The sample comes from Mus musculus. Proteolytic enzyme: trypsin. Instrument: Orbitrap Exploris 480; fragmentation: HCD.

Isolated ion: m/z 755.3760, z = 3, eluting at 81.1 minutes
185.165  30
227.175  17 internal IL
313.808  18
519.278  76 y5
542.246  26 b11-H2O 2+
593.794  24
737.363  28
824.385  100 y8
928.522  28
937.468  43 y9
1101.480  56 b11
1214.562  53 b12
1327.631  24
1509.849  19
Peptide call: TDLSSHSQTSGILLSSMPSTSK (probable)
PTMs: none; Precursor error: +2.6 ppm; Bonds covered: 5 of 21; Protein's organism: Mus musculus; Observed mass: 2263.106 Da